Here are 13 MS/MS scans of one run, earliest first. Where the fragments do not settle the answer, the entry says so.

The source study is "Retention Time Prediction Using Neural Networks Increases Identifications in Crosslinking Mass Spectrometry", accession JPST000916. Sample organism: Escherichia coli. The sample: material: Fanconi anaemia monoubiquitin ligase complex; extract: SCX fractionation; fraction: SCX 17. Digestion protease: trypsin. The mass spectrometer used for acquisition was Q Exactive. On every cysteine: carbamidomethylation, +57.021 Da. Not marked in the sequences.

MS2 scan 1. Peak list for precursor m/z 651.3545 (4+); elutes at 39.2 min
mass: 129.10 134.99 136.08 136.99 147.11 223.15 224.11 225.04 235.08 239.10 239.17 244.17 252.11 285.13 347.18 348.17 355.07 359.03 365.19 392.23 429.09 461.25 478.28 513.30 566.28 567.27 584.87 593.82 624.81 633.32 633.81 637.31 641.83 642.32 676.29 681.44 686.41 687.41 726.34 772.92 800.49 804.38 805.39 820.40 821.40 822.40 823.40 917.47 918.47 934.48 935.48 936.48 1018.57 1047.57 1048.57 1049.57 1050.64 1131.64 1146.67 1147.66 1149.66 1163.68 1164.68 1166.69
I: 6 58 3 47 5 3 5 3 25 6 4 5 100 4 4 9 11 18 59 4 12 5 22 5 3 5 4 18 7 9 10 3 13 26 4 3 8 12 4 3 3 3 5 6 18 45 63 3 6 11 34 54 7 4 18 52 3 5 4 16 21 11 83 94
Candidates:
  DKAVVVTSGTTSEVLLNKLNEEQK (60%)
  none of these (40%)
Labelled peaks:
* 129.10 = y1-18
* 147.11 = y1
* 513.30 = b5
* 936.48 = y17-18(2+)

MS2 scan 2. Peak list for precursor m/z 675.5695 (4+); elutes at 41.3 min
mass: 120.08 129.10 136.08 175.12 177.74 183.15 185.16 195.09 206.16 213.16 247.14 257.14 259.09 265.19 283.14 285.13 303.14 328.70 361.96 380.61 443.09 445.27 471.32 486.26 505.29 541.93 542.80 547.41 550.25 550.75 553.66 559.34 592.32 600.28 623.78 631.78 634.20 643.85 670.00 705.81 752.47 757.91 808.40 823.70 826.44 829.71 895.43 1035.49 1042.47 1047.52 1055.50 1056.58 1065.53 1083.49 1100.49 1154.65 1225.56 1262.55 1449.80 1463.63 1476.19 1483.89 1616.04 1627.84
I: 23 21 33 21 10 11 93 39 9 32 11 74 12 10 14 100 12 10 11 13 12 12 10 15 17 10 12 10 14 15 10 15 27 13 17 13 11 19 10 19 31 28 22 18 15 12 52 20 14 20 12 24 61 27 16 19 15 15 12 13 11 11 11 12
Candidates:
  IVEENGEKFMLFYGM[+15.9949]SSESAMKR (85%)
  none of these (15%)
Labelled peaks:
* 120.08 = imm F
* 136.08 = imm Y
* 175.12 = y1
* 185.16 = a2
* 213.16 = b2
* 505.29 = y4
* 550.25 = y10(2+)
* 550.75 = y10(2+) iso1
* 592.32 = y5
* 631.78 = y11(2+)
* 808.40 = y7
* 829.71 = y21(3+)
* 895.43 = y8
* 1035.49 = y10-64
* 1042.47 = y9
* 1262.55 = y11

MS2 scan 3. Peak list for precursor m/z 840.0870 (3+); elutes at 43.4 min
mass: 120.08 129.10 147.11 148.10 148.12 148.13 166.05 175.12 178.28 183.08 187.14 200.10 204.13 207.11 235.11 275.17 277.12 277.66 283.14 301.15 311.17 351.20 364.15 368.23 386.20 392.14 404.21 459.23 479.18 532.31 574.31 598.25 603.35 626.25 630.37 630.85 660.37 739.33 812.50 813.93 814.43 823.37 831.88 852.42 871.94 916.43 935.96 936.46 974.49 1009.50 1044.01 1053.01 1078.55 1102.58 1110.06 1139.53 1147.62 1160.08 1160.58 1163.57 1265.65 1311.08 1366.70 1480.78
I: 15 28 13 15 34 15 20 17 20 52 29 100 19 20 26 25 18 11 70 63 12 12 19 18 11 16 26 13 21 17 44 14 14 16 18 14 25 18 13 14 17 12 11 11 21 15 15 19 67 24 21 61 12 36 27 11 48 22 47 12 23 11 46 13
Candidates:
  AQTISFEDFITYKGEQGAKEAGK (99%)
Labelled peaks:
* 120.08 = imm F
* 129.10 = y1-18
* 147.11 = y1
* 183.08 = b2-17
* 200.10 = b2
* 204.13 = y2
* 207.11 = internal SF-28
* 235.11 = internal SF
* 275.17 = y3
* 277.12 = internal FE
* 283.14 = b3-18
* 301.15 = b3
* 364.15 = internal SFE
* 386.20 = y4-18
* 392.14 = internal FED
* 404.21 = y4
* 479.18 = internal SFED
* 532.31 = y5
* 603.35 = y6
* 660.37 = y7
* 813.93 = y15(2+)
* 814.43 = y15(2+) iso1
* 935.96 = y17(2+)
* 936.46 = y17(2+) iso1
* 974.49 = y10
* 1009.50 = y18(2+)
* 1044.01 = y19-18(2+)
* 1053.01 = y19(2+)
* 1102.58 = y11
* 1160.08 = y21(2+)
* 1160.58 = y21(2+) iso1
* 1265.65 = y12
* 1366.70 = y13

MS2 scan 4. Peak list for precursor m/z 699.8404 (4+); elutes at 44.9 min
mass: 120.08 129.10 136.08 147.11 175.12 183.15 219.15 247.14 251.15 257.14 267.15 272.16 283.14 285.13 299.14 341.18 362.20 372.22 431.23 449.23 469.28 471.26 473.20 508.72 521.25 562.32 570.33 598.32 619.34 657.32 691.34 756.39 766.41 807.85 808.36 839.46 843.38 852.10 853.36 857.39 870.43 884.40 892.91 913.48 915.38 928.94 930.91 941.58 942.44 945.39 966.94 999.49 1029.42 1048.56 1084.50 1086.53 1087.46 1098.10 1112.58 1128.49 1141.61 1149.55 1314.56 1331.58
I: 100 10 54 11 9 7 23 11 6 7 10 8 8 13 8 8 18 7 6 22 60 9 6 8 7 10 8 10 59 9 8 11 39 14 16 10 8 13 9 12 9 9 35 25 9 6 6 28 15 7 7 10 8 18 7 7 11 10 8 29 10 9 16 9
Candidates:
  GIASMHCSANVGEKGDVAVFFGLSGTGK (99%)
Labelled peaks:
* 120.08 = imm F
* 129.10 = y1-18
* 147.11 = y1
* 219.15 = internal VF-28
* 247.14 = internal VF
* 272.16 = internal IAS
* 362.20 = y4
* 431.23 = y5-18
* 449.23 = y5
* 562.32 = y6
* 619.34 = y7
* 766.41 = y8
* 807.85 = b16(2+)
* 808.36 = b16(2+) iso1
* 857.39 = b17(2+)
* 884.40 = b18-17(2+)
* 892.91 = b18(2+)
* 913.48 = y9
* 915.38 = b9
* 942.44 = b19(2+)
* 1029.42 = b10
* 1128.49 = b11
* 1314.56 = b13

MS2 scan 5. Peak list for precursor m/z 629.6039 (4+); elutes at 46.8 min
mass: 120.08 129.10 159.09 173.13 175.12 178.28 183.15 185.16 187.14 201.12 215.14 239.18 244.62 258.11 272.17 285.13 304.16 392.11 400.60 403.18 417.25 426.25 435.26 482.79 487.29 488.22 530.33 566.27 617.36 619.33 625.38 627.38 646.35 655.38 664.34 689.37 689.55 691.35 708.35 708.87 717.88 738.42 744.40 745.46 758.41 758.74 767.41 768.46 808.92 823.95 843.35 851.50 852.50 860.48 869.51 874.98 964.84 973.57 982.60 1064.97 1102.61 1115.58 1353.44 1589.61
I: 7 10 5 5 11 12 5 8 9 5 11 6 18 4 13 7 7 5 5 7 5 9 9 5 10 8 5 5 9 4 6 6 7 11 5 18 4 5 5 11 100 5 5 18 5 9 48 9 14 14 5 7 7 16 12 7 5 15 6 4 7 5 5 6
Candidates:
  LGKQVELTLVGSSTELDKSLIER (99%)
Labelled peaks:
* 173.13 = internal SL-28
* 175.12 = y1
* 187.14 = internal LT-28
* 201.12 = internal SL
* 215.14 = internal LT
* 304.16 = y2
* 417.25 = y3
* 426.25 = b8-18(2+)
* 435.26 = b8(2+)
* 482.79 = b9-18(2+)
* 487.29 = y8(2+)
* 530.33 = y4
* 617.36 = y5
* 627.38 = a6
* 655.38 = b6
* 689.37 = y12(2+)
* 708.87 = y13-18(2+)
* 717.88 = y13(2+)
* 745.46 = y6
* 758.41 = y14-18(2+)
* 767.41 = y14(2+)
* 768.46 = b7
* 823.95 = y15(2+)
* 851.50 = b8-18
* 852.50 = b8-18 iso1
* 860.48 = y7
* 869.51 = b8
* 973.57 = y8
* 982.60 = b9
* 1102.61 = y9

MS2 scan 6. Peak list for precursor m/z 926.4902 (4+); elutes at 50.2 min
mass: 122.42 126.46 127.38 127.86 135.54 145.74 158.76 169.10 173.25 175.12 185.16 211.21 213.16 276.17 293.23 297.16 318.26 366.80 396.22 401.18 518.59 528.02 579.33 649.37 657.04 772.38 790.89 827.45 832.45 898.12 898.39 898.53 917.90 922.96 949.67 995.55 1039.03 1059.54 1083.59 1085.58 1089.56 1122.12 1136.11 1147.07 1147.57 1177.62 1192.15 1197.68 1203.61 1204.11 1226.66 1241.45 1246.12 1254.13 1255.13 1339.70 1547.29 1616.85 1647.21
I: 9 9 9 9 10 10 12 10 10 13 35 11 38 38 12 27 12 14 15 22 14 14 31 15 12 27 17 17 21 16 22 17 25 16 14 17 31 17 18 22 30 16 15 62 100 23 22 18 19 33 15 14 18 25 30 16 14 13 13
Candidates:
  IRQNASGVVTGLTIDTGNNQQVLFTRQPDGSFIR (90%)
Labelled peaks:
* 175.12 = y1
* 401.18 = internal QNAS
* 579.33 = y5
* 649.37 = b13(2+)
* 832.45 = y14(2+)
* 1039.03 = y18(2+)
* 1083.59 = b11
* 1089.56 = y19(2+)
* 1147.07 = y20(2+)
* 1147.57 = y20(2+) iso1
* 1203.61 = y21(2+)
* 1204.11 = y21(2+) iso1
* 1254.13 = y22(2+)

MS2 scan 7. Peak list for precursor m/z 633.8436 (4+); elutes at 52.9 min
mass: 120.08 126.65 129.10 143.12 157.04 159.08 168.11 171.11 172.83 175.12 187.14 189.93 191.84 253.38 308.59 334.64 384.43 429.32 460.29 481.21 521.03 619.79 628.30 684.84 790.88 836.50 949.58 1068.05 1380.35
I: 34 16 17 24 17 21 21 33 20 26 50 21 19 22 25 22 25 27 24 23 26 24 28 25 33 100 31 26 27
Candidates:
  VALRPLADINTIFTEM[+15.9949]EEGKIR (90%)
Labelled peaks:
* 120.08 = imm F
* 143.12 = a2
* 171.11 = b2
* 175.12 = y1
* 619.79 = y10-17(2+)
* 628.30 = y10(2+)
* 684.84 = y11(2+)
* 836.50 = b8
* 949.58 = b9

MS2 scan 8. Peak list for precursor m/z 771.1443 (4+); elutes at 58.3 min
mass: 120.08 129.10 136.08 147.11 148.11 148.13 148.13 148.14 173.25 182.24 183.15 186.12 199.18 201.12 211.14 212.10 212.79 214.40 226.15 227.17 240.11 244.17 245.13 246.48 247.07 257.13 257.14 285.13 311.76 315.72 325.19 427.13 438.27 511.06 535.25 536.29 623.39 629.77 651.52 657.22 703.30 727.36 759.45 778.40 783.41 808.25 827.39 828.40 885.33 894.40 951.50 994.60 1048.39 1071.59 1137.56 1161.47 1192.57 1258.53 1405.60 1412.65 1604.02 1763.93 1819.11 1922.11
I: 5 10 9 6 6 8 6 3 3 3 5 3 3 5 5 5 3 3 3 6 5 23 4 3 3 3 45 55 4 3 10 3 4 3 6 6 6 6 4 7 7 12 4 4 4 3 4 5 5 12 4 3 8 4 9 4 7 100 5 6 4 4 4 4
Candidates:
  GKPNIIVLTM[+15.9949]DDLGYGQLPFDKGSFDPK (90%)
Labelled peaks:
* 120.08 = imm F
* 129.10 = y1-18
* 136.08 = imm Y
* 147.11 = y1
* 186.12 = b2
* 226.15 = y2-18
* 244.17 = y2
* 623.39 = b6
* 778.40 = y7
* 828.40 = y15(2+)
* 1137.56 = y10

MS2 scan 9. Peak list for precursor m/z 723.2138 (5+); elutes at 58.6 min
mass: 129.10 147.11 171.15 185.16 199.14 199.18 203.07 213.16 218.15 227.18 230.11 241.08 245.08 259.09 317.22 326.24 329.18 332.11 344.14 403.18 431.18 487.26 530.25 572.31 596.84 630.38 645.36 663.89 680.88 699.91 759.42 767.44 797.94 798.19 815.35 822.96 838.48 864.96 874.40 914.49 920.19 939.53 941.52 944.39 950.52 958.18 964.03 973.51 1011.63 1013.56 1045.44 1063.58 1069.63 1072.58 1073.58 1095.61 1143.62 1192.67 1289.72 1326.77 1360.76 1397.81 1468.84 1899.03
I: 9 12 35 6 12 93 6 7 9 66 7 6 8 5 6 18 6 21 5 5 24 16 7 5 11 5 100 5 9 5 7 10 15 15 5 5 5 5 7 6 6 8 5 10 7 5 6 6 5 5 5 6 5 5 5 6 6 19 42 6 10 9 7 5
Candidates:
  IIVVSDEVAADTVRKTLLTQVAPPGVTAHVVDVAK (90%)
Labelled peaks:
* 129.10 = y1-18
* 147.11 = y1
* 171.15 = internal VV-28
* 185.16 = internal IV-28
* 199.14 = internal VV
* 199.18 = a2
* 203.07 = internal SD
* 213.16 = internal IV
* 218.15 = y2
* 227.18 = b2
* 230.11 = internal TQ
* 245.08 = internal DE
* 317.22 = y3
* 326.24 = b3
* 329.18 = internal TQV
* 332.11 = internal SDE
* 344.14 = internal DEV
* 431.18 = internal VSDE
* 596.84 = y12(2+)
* 630.38 = y6
* 645.36 = y13(2+)
* 680.88 = y14(2+)
* 767.44 = y7
* 838.48 = y8
* 939.53 = y9
* 1095.61 = y11
* 1192.67 = y12
* 1289.72 = y13
* 1360.76 = y14

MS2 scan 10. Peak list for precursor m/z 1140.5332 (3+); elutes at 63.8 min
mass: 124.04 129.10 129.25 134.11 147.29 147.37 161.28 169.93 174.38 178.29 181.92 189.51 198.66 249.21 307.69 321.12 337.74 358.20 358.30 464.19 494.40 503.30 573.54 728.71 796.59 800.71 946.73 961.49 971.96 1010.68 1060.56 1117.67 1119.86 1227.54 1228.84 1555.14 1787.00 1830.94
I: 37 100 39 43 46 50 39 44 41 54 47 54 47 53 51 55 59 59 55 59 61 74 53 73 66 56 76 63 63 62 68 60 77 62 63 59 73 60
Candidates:
  GFKGIMEGEYDHLPEQAFYM[+15.9949]VGSIEEAVEK (60%)
  none of these (40%)
Labelled peaks:
* 129.10 = y1-18
* 358.20 = y3-17
* 503.30 = b5
* 961.49 = y9
* 971.96 = y17(2+)
* 1060.56 = y10
* 1227.54 = b11

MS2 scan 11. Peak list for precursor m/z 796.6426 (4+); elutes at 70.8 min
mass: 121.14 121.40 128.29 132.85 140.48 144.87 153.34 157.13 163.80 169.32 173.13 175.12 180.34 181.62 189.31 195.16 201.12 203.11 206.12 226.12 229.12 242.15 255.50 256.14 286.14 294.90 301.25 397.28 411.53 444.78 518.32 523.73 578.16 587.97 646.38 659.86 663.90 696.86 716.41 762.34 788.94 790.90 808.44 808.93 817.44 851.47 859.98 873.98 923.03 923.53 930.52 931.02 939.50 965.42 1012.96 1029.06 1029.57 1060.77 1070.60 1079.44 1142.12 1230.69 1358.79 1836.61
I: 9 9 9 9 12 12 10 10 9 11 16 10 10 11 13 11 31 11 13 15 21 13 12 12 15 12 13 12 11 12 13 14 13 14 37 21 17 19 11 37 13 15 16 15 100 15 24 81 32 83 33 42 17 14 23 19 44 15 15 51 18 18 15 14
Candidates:
  YRPETDMADLDNFDAAKALAESIGITVEK (90%)
Labelled peaks:
* 646.38 = y6
* 762.34 = b6
* 808.44 = y16(2+)
* 1012.96 = b18(2+)
* 1079.44 = b9
* 1230.69 = y12
* 1358.79 = y13

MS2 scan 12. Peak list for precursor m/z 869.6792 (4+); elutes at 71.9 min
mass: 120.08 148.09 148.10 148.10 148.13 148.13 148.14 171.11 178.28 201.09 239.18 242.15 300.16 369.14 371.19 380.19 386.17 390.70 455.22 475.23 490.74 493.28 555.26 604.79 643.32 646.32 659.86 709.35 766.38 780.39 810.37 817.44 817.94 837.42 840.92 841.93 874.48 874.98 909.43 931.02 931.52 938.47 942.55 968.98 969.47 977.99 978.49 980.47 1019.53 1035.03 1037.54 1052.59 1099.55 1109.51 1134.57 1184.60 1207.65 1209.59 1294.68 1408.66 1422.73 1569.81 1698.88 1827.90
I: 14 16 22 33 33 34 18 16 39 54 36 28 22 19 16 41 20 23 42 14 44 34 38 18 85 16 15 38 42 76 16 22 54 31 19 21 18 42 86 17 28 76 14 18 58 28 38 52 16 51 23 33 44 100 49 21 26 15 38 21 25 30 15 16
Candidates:
  HEIISEAEAEVAEIQEQFQSGLVTAGERYNK (99%)
Labelled peaks:
* 120.08 = imm F
* 171.11 = internal VA
* 201.09 = internal EA
* 242.15 = internal IQ
* 300.16 = internal AEV
* 371.19 = internal EIQ
* 380.19 = b3
* 386.17 = internal QEQ
* 390.70 = b7(2+)
* 455.22 = b8(2+)
* 490.74 = b9(2+)
* 493.28 = b4
* 555.26 = b10(2+)
* 604.79 = b11(2+)
* 709.35 = b6
* 766.38 = y6
* 780.39 = b7
* 837.42 = y7
* 840.92 = y15-17(2+)
* 909.43 = b8
* 938.47 = y8
* 968.98 = y17-18(2+)
* 969.47 = y17-17(2+)
* 977.99 = y17(2+)
* 978.49 = y17(2+) iso1
* 980.47 = b9
* 1019.53 = y9-18
* 1037.54 = y9
* 1109.51 = b10
* 1134.57 = y20(2+)
* 1207.65 = y11
* 1294.68 = y12
* 1408.66 = b13
* 1422.73 = y13
* 1569.81 = y14

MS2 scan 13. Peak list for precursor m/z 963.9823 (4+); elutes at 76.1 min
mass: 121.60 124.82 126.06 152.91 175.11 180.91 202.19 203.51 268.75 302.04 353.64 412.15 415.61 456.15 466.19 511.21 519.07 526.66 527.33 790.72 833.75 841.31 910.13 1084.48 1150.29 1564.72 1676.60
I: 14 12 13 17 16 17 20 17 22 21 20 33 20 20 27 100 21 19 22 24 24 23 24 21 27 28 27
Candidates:
  [-17.0265]-QEGNVILFIDELHTMVGAGKADGAMDAGNM[+15.9949]LKPALAR (20%)
  [-17.0265]-QEGNVILFIDELHTMVGAGKADGAM[+15.9949]DAGNMLKPALAR (20%)
  [-17.0265]-QEGNVILFIDELHTM[+15.9949]VGAGKADGAMDAGNMLKPALAR (20%)
  none of these (40%)
Labelled peaks (first sequence):
* 412.15 = b4
* 511.21 = b5
* 527.33 = y5
* 833.75 = y25(3+)